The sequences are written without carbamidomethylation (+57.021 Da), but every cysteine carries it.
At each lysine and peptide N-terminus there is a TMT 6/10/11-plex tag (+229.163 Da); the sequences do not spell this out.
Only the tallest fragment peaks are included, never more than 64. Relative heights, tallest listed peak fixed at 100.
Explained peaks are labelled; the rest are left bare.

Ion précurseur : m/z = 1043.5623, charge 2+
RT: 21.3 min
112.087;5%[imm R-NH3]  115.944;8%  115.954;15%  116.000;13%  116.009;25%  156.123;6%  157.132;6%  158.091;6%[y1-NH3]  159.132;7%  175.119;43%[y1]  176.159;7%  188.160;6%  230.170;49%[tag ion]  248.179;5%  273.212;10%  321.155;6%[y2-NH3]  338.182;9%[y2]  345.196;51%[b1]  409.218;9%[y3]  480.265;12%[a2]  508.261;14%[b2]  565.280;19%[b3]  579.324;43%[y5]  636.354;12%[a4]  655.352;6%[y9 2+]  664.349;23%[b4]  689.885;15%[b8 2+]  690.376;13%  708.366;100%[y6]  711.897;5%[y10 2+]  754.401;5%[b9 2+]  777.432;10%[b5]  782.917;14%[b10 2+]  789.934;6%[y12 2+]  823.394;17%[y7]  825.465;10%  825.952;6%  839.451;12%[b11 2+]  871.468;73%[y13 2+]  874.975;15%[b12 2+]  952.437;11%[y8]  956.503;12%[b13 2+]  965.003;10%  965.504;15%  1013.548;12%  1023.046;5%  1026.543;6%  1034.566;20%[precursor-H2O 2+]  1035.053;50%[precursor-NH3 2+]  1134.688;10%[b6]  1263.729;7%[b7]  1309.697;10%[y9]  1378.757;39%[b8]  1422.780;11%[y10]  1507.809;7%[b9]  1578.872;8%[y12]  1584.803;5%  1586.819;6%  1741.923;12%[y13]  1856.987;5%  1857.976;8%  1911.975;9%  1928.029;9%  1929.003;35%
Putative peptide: DYGVLKEDEGIAYR (99%)
Modified residues: only the fixed ones; Precursor mass error: -2.3 ppm; Intensity explained: 75%; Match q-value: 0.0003; From protein: Peroxiredoxin-1 (PRDX1, P0CB50); Location: 115-128; Observed mass: 2085.110 Da; Residues whose order the peaks leave open: none

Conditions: Biological source: Gallus gallus. Sample conditions: strain: specific-pathogen-free chicken; material: bursa of Fabricius; fraction: 5. Digestion protease: trypsin. MS2 spectra: HCD, acquired on Q Exactive Plus.